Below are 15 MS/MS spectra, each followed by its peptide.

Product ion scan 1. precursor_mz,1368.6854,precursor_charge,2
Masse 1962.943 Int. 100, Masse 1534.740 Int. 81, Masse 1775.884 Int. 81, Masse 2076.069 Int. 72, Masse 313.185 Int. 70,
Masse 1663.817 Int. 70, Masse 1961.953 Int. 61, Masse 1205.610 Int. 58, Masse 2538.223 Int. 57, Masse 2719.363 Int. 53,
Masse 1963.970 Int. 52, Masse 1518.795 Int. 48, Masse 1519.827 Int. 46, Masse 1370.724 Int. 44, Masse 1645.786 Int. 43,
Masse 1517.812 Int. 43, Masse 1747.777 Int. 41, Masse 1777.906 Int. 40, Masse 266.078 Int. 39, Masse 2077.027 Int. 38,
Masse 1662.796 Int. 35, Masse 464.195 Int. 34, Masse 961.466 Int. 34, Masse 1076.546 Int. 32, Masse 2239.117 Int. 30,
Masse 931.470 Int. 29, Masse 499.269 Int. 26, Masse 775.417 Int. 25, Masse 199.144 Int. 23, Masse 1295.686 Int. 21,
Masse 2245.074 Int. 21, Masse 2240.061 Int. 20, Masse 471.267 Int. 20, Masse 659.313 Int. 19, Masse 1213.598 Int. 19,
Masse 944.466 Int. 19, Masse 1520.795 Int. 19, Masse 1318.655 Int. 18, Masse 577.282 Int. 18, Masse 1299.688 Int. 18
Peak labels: [(199.144, "b2"), (313.185, "b3"), (464.195, "int(NWY)"), (499.269, "b4"), (775.417, "b6"), (944.466, "b8-NH3"), (961.466, "b8"), (1076.546, "y9"), (1205.610, "y10"), (1318.655, "y11"), (1534.740, "y13"), (1645.786, "y14-NH3"), (1662.796, "y14"), (1775.884, "y15"), (1961.953, "y17"), (1962.943, "y17+i"), (2245.074, "b19-NH3"), (2538.223, "y21")]
Candidates, best first: {"VVNWYLGEIQSEIETEEELAEKK": "90%"}
Chemical formula: C122H190N28O43
Explained intensity: 51%
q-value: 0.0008

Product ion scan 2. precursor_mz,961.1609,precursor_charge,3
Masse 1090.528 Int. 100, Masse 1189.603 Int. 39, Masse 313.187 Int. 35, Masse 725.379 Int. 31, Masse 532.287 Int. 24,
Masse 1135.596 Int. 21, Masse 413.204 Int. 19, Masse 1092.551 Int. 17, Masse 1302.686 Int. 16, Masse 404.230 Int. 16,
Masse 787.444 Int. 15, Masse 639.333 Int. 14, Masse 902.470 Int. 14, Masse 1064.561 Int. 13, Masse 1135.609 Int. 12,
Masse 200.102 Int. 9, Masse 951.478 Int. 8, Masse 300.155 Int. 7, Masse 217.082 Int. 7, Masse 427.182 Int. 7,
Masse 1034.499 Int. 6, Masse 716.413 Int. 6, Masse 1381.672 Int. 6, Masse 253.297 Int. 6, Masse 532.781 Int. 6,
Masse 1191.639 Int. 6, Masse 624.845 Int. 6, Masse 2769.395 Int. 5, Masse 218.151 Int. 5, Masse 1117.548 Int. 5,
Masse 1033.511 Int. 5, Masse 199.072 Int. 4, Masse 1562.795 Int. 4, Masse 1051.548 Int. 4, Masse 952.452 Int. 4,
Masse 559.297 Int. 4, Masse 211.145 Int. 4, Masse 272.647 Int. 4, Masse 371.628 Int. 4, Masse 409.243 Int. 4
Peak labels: [(199.072, "int(SE-H2O)"), (200.102, "b2"), (211.145, "int(LP)"), (217.082, "int(SE)"), (218.151, "y2"), (300.155, "int(ALD)"), (313.187, "b3"), (404.230, "y3"), (413.204, "int(PLSD)"), (532.287, "y4"), (639.333, "int(PELALD)"), (716.413, "y6"), (725.379, "b7"), (787.444, "y7"), (902.470, "y8"), (951.478, "b9"), (1033.511, "y9"), (1064.561, "b10"), (1090.528, "y10"), (1135.596, "b11"), (1189.603, "y11"), (1302.686, "y12")]
Candidates, best first: {"QALPLSDPELALDSELVGMDAALQWAK": "98%"}
Chemical formula: C128H205N31O42S
Explained intensity: 79%
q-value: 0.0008

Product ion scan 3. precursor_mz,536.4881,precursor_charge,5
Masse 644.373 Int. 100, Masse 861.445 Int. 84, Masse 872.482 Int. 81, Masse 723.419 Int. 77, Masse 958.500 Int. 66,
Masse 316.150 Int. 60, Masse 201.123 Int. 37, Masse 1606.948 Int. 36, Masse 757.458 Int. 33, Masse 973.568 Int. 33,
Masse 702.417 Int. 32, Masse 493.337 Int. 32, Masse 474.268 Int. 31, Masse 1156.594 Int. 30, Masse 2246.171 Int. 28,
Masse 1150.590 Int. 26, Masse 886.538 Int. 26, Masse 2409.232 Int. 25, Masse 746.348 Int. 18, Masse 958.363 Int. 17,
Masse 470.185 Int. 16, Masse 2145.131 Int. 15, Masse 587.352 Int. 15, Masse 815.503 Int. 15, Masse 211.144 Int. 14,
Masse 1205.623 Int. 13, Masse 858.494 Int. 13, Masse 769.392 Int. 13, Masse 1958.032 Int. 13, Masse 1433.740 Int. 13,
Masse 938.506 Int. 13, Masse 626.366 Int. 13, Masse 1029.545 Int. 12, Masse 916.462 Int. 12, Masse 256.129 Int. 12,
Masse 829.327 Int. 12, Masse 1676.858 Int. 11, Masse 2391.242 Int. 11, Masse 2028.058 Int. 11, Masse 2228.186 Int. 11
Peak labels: [(256.129, "int(SAP)"), (626.366, "y5"), (723.419, "y6"), (938.506, "y9"), (1150.590, "y11"), (1676.858, "y15"), (2145.131, "y19"), (2246.171, "y20"), (2391.242, "y21-H2O"), (2409.232, "y21")]
Candidates, best first: {"LGVYTNLLQHFKNPDGSAPGFFKK": "90%"}
Chemical formula: C126H188N32O33
Explained intensity: 20%
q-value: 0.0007

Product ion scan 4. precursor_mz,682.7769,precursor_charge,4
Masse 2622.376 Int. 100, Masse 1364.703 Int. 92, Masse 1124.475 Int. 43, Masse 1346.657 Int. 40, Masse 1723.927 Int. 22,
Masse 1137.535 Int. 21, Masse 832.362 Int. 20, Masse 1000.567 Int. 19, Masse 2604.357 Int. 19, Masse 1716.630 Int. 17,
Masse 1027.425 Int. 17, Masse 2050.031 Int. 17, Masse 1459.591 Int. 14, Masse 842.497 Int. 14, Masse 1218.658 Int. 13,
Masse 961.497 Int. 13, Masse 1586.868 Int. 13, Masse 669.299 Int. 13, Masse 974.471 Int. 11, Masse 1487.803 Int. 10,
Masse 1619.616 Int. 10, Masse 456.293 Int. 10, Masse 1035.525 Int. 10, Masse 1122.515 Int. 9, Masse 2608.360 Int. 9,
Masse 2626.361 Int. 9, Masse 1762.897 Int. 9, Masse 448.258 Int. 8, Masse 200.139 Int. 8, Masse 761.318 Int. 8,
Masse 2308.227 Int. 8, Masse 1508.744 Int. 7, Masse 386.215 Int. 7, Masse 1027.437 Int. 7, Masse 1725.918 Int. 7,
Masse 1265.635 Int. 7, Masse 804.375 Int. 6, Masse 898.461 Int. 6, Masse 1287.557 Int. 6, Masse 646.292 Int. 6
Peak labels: [(386.215, "y3"), (646.292, "y5"), (669.299, "b6"), (761.318, "y6"), (832.362, "b7"), (1027.425, "y8"), (1124.475, "y9"), (1287.557, "y10"), (1459.591, "y12"), (1619.616, "y13"), (1716.630, "y14-NH3")]
Candidates, best first: {"VVHSMDYYNC(+57.02)GDYPHEDEMPNR": "90%"}
Chemical formula: C115H162N32O40S3
Explained intensity: 24%
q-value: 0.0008

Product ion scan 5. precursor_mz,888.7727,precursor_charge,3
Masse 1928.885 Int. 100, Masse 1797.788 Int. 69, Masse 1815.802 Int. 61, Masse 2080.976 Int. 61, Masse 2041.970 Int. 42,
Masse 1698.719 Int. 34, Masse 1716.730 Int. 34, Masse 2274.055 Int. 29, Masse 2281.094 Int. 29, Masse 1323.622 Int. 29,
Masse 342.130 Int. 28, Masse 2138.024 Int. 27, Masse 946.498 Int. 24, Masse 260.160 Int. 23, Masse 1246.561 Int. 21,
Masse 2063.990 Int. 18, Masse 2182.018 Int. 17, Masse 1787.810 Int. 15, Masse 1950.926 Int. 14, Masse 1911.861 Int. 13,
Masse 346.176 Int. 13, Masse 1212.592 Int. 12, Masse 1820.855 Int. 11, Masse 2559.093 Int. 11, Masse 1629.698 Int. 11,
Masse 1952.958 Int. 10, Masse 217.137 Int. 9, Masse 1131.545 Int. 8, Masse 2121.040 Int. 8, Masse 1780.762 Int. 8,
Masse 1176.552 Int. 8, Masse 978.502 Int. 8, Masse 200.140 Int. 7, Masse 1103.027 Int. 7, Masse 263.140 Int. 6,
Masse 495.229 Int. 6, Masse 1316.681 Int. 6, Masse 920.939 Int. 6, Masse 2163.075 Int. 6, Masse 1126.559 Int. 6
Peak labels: [(200.140, "a2"), (260.160, "y2"), (1103.027, "b20(2+)"), (1131.545, "b10"), (1246.561, "b11"), (1629.698, "b15"), (1698.719, "b16-H2O"), (1716.730, "b16"), (1787.810, "a17"), (1797.788, "b17-H2O"), (1815.802, "b17"), (1911.861, "b18-NH3"), (1928.885, "b18"), (2041.970, "b19"), (2274.055, "b21-H2O")]
Candidates, best first: {"NIGEGHWHVTDPDGNSVILYSLLQ": "90%"}
Chemical formula: C119H178N32O38
Explained intensity: 55%
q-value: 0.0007

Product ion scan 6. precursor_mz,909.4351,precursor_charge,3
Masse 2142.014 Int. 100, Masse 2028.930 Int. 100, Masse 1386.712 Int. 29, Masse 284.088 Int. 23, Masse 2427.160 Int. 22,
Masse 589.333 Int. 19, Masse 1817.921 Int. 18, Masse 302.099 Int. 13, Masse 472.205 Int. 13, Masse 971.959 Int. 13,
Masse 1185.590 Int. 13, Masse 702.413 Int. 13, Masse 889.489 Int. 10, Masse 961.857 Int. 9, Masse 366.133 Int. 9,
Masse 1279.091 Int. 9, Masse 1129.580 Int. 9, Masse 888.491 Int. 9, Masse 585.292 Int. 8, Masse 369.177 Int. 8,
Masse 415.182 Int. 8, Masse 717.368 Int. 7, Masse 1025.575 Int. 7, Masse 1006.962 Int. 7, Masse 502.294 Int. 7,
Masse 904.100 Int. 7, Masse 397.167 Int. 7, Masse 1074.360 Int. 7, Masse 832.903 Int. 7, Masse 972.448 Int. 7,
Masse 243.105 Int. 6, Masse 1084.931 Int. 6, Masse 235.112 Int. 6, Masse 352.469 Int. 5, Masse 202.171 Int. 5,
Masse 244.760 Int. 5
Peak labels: [(284.088, "int(EGD-H2O)"), (302.099, "int(EGD)"), (366.133, "int(SYD)"), (415.182, "int(EGDI)"), (472.205, "b5"), (502.294, "y4"), (585.292, "b6"), (589.333, "y5"), (702.413, "y6"), (888.491, "y7"), (1185.590, "y9"), (2028.930, "y16"), (2142.014, "y17"), (2427.160, "y20")]
Candidates, best first: {"AVEGDILSYDFMSLC(+57.02)HWLSNQLK": "90%"}
Chemical formula: C122H184N30O37S2
Explained intensity: 65%
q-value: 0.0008

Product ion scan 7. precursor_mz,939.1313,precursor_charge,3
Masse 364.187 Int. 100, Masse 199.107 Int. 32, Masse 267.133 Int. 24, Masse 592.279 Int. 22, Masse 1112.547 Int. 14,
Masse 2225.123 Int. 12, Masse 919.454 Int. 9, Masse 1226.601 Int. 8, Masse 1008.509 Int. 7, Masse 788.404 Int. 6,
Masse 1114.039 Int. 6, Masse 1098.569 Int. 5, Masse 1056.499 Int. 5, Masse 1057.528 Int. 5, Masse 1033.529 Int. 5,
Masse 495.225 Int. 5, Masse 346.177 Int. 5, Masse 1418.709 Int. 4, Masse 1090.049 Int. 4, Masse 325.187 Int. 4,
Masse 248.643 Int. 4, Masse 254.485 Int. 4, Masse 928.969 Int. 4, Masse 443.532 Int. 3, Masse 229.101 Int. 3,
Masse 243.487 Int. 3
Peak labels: [(199.107, "int(TP)"), (229.101, "int(PM)"), (267.133, "y2"), (325.187, "int(PNI)"), (346.177, "y3-H2O"), (364.187, "y3"), (495.225, "y4"), (592.279, "y5"), (788.404, "b7"), (919.454, "b8"), (1112.547, "b19(2+)"), (1226.601, "b21(2+)"), (1418.709, "b12")]
Candidates, best first: {"KWTAMAVMLC(+57.02)LLENHTPNIPMPTF": "90%"}
Chemical formula: C127H199N31O33S4
Explained intensity: 78%
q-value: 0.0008

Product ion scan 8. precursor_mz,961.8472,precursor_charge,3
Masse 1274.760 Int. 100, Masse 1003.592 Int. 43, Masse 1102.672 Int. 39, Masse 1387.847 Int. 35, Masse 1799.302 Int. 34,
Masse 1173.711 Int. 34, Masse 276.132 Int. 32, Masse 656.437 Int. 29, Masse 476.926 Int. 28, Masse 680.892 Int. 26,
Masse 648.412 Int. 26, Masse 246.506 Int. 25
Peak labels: [(276.132, "b3"), (648.412, "y6"), (1003.592, "y9"), (1102.672, "y10"), (1173.711, "y11"), (1274.760, "y12"), (1387.847, "y13")]
Candidates, best first: {"FGAFSQSGAVESQSIITAVQNLLAGFIK": "90%"}
Chemical formula: C131H207N33O40
Explained intensity: 69%
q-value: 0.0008

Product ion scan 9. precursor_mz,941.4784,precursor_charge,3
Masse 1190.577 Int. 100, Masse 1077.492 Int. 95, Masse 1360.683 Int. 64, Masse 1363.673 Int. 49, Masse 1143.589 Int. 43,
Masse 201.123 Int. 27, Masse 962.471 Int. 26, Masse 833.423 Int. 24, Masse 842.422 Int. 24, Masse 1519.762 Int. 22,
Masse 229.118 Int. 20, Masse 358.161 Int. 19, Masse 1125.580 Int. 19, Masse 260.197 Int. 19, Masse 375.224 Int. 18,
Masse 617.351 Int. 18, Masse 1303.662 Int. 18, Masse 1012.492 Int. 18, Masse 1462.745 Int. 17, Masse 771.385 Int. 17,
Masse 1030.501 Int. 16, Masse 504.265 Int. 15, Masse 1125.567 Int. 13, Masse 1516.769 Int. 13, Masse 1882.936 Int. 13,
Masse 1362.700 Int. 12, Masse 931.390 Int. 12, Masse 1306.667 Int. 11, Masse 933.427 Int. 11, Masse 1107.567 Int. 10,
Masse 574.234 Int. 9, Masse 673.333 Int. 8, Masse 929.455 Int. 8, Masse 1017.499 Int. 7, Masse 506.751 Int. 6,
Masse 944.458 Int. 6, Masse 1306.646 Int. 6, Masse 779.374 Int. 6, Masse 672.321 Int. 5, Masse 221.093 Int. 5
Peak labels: [(201.123, "a2"), (221.093, "int(YG)"), (229.118, "b2"), (260.197, "y2"), (358.161, "b3"), (375.224, "y3"), (504.265, "y4"), (506.751, "b10-H2O(2+)"), (617.351, "y5"), (672.321, "b6"), (673.333, "b13-H2O(2+)"), (771.385, "b7"), (833.423, "y7"), (842.422, "b8"), (929.455, "b9"), (944.458, "y8-H2O"), (962.471, "y8"), (1012.492, "b10-H2O"), (1030.501, "b10"), (1077.492, "y9"), (1125.580, "b11-H2O"), (1143.589, "b11"), (1190.577, "y10"), (1303.662, "y11"), (1306.646, "b12"), (1360.683, "y12"), (1363.673, "b13"), (1462.745, "b14"), (1516.769, "y14"), (1519.762, "b15")]
Candidates, best first: {"DLEADKVASTLYGVGILDETDLEDIK": "99%"}
Chemical formula: C123H200N28O47
Explained intensity: 88%
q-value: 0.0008

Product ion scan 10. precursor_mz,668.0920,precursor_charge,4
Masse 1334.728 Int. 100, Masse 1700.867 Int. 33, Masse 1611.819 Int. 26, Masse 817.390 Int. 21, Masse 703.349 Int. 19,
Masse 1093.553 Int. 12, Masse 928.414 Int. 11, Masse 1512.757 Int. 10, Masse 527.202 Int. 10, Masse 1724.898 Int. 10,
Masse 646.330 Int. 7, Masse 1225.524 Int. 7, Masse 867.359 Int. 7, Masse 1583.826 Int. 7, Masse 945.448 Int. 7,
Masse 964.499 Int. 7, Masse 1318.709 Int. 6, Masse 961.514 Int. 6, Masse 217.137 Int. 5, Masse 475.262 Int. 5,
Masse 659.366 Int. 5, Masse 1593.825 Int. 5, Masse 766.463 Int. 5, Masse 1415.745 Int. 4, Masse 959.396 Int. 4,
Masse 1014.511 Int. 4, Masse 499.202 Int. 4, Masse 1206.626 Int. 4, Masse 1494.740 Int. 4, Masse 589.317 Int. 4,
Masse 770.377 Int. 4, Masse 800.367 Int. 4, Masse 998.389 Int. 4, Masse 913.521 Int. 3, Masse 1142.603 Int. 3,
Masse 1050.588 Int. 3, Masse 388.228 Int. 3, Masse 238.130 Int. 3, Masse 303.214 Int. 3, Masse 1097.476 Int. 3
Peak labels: [(217.137, "a2"), (238.130, "y5(2+)"), (388.228, "y4"), (475.262, "y5"), (589.317, "y6"), (646.330, "y7"), (703.349, "y8"), (800.367, "y9-NH3"), (817.390, "y9"), (928.414, "y10-NH3"), (945.448, "y10"), (1014.511, "b8"), (1142.603, "b9"), (1494.740, "b13-H2O"), (1512.757, "b13"), (1583.826, "a14"), (1593.825, "b14-H2O"), (1611.819, "b14"), (1724.898, "b15")]
Candidates, best first: {"MLKDFEHLKPGDTVIQNGGNSGVGR": "90%"}
Chemical formula: C114H185N35O37S
Explained intensity: 40%
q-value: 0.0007

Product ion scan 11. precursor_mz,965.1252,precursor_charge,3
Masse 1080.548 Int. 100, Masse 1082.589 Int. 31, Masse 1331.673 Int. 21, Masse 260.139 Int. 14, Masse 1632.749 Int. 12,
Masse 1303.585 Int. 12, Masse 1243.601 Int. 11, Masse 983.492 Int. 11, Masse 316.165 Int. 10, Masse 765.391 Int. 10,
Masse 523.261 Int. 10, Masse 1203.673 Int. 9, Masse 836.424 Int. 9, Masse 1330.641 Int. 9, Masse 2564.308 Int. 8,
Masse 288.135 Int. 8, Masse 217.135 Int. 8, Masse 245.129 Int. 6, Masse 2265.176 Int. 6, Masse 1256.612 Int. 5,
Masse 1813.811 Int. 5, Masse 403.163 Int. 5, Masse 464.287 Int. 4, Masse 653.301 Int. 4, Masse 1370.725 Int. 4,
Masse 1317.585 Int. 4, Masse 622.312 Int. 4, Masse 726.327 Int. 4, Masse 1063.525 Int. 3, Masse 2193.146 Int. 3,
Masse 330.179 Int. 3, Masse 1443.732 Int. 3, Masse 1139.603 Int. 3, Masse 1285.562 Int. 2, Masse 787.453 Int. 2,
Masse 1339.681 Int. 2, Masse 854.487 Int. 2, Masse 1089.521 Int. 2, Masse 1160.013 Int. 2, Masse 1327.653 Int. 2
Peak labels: [(217.135, "int(PF-CO)"), (245.129, "int(PF)"), (316.165, "b3"), (523.261, "y4"), (622.312, "y10(2+)"), (765.391, "y6"), (836.424, "y7"), (983.492, "y8"), (1063.525, "y9-NH3"), (1080.548, "y9"), (1243.601, "y10"), (1285.562, "b11-H2O"), (1303.585, "b11"), (1330.641, "y11"), (1443.732, "y12"), (1632.749, "b14-H2O"), (1813.811, "b15")]
Candidates, best first: {"APFPMFMHASWFLSYPFALEGYQR": "90%"}
Chemical formula: C141H189N31O32S2
Explained intensity: 60%
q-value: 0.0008

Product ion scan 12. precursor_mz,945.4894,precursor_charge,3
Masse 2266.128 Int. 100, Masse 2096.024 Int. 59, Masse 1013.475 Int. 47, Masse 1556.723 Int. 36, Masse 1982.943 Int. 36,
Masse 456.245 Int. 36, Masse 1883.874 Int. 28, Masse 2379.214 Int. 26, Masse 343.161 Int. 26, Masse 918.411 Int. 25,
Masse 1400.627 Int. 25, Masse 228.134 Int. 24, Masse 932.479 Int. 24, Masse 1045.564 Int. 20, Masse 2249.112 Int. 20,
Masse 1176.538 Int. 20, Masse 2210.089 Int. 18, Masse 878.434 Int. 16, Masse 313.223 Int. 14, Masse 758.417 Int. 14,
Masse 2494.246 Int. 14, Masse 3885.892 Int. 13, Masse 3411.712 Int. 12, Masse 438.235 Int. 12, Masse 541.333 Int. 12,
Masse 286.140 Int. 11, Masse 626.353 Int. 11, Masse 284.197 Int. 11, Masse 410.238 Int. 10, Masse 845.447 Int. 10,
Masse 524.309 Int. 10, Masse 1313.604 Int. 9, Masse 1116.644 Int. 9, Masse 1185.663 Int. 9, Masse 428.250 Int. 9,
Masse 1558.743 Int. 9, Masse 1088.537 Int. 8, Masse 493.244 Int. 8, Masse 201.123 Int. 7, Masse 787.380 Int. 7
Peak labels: [(228.134, "b3"), (284.197, "int(IGI)"), (286.140, "int(GLD)"), (343.161, "int(GGLD)"), (428.250, "a5"), (438.235, "b5-H2O"), (456.245, "b5"), (493.244, "y4"), (626.353, "b7"), (787.380, "y6"), (1013.475, "y8"), (1176.538, "y9"), (1313.604, "y10"), (1400.627, "y11"), (1556.723, "y13"), (1883.874, "y16"), (1982.943, "y17"), (2096.024, "y18"), (2249.112, "y20-NH3"), (2266.128, "y20"), (2379.214, "y21"), (2494.246, "y22")]
Candidates, best first: {"LGGLDIGILVNNVGVSHYPEFFTNMK": "99%"}
Chemical formula: C130H200N32O37S
Explained intensity: 70%
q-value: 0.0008

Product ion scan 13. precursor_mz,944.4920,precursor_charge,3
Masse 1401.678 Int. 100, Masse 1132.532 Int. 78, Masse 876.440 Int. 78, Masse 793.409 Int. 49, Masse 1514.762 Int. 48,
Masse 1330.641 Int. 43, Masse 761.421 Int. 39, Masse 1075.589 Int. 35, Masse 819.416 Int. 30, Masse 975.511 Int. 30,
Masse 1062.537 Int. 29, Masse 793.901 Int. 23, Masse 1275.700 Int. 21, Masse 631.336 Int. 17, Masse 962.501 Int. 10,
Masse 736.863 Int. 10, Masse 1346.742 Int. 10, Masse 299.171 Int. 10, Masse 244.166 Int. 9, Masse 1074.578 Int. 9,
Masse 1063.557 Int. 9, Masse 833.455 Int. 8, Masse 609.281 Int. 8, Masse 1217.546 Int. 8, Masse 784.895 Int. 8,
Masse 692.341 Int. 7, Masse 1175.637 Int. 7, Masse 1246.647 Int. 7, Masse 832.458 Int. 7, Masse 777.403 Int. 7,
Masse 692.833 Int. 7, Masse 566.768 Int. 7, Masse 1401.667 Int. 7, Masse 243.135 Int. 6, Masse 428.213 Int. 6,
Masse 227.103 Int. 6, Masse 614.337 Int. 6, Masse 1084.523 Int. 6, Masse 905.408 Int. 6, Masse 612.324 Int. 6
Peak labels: [(243.135, "int(EL)"), (428.213, "int(GELQ)"), (609.281, "b11(2+)"), (631.336, "y6"), (692.341, "b13-H2O(2+)"), (692.833, "b13-NH3(2+)"), (784.895, "b15-NH3(2+)"), (793.409, "b15(2+)"), (819.416, "y8"), (876.440, "y9"), (905.408, "b8"), (975.511, "y10"), (1062.537, "y11"), (1175.637, "y12"), (1217.546, "b11"), (1246.647, "y13"), (1330.641, "b12"), (1401.678, "b13"), (1514.762, "b14")]
Candidates, best first: {"TDVAFHFSPSQIALAALSVGSTGGELQK": "90%"}
Chemical formula: C126H199N33O41
Explained intensity: 61%
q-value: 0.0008

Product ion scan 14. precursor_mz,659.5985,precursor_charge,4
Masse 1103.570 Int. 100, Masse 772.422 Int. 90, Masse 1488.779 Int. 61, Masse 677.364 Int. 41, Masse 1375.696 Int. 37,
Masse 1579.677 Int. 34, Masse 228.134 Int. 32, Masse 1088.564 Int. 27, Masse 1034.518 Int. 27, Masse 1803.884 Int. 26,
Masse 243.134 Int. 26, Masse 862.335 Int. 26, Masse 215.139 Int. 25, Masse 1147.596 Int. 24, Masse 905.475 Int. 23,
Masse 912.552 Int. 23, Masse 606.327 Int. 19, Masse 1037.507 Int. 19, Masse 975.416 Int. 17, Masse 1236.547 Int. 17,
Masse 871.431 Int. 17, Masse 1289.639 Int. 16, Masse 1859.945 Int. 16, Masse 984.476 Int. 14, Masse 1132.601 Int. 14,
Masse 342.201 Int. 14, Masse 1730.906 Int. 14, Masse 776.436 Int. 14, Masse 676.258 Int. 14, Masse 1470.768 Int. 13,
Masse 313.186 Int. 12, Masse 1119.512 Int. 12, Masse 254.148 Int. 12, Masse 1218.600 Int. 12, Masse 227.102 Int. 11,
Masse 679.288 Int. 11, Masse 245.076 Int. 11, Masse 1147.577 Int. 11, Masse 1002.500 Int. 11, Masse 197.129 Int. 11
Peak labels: [(228.134, "b2"), (606.327, "y5"), (677.364, "y6"), (776.436, "y7"), (905.475, "y8"), (1034.518, "y9"), (1147.596, "y10"), (1375.696, "b12"), (1470.768, "b13-H2O"), (1488.779, "b13"), (1730.906, "b15"), (1859.945, "b16")]
Candidates, best first: {"LNLNNHKDVTPEILEEVAAEMKK": "90%"}
Chemical formula: C114H191N31O38S
Explained intensity: 33%
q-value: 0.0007

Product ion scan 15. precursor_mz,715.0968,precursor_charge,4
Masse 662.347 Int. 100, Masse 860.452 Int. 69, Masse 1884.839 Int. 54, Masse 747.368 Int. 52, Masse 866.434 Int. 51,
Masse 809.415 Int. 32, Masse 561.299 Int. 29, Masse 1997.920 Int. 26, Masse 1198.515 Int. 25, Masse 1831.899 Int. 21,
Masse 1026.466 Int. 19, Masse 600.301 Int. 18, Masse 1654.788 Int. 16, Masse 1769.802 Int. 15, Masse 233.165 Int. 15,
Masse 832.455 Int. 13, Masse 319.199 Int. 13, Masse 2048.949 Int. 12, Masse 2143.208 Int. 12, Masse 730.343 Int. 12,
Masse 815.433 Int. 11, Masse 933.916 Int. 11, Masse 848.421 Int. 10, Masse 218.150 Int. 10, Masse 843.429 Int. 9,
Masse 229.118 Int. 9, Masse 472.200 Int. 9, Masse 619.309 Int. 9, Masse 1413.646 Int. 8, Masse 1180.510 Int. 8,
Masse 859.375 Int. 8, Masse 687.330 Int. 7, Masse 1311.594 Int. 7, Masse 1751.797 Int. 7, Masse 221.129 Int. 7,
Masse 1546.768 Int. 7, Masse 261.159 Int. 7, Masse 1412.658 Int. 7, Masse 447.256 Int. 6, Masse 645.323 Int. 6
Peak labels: [(218.150, "y2"), (229.118, "int(LD)"), (233.165, "a2"), (261.159, "b2"), (319.199, "y3"), (447.256, "y4"), (472.200, "int(DDQL)"), (561.299, "y5"), (619.309, "b5"), (645.323, "y6-NH3"), (662.347, "y6"), (730.343, "b6-NH3"), (747.368, "b6"), (809.415, "y7"), (832.455, "a7"), (843.429, "b7-NH3"), (848.421, "y8-H2O"), (860.452, "b7"), (866.434, "y8"), (933.916, "y17-H2O(2+)"), (1026.466, "y9"), (1180.510, "y11-H2O"), (1198.515, "y11"), (1311.594, "y12"), (1412.658, "y13"), (1546.768, "b13"), (1654.788, "y15"), (1751.797, "y16-H2O"), (1769.802, "y16"), (1831.899, "b16"), (1884.839, "y17"), (1997.920, "y18"), (2048.949, "b18")]
Candidates, best first: {"LFKDDQLLDDNKTLGDC(+57.02)GFTNQTAK": "99%"}
Chemical formula: C122H193N33O44S
Explained intensity: 91%
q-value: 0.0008

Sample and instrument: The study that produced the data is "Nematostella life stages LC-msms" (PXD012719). The sample analysed here came from Nematostella vectensis. The peptides result from digestion with trypsin. Spectra were acquired on Q Exactive. The peak lists were processed by MaxQuant, which moves fragments of known charge to their 1+ m/z.